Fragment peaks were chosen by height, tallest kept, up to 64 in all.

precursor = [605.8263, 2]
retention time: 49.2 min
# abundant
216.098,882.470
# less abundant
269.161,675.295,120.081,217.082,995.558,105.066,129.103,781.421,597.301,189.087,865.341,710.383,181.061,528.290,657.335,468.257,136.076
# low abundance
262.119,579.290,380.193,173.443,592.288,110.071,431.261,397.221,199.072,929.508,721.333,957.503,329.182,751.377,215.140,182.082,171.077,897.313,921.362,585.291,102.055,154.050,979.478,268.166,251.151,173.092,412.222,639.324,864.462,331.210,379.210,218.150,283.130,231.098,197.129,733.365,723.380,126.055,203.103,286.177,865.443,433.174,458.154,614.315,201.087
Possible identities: {"SQITAIEAQHL": 0.99}
Mods: none
Matched intensity: 50%
Cleavages seen: 8 of 10
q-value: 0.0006
From protein: Glycogen [starch] synthase, muscle (GYS1, P13807)
Protein's organism: Homo sapiens
Observed mass: 1209.638 Da
Fragment ions: 102.06 -> immonium E; 110.07 -> immonium H; 173.09 -> internal TA; 197.13 -> internal IT-H2O; 199.07 -> b_2-NH3; 201.09 -> internal EA; 215.14 -> internal IT; 216.10 -> b_2; 251.15 -> y_2-H2O; 268.17 -> internal ITA-H2O; 269.16 -> y_2; 286.18 -> internal ITA; 329.18 -> b_3; 379.21 -> y_3-H2O; 380.19 -> y_3-NH3; 397.22 -> y_3; 412.22 -> b_4-H2O; 468.26 -> y_4; 579.29 -> y_5-H2O; 597.30 -> y_5; 710.38 -> y_6; 781.42 -> y_7; 864.46 -> y_8-H2O; 865.44 -> y_8-NH3; 882.47 -> y_8; 995.56 -> y_9

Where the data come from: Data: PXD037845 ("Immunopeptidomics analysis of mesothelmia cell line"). The sample was obtained from Homo sapiens. Sample preparation did not include digestion with a protease. Instrument = Orbitrap Fusion.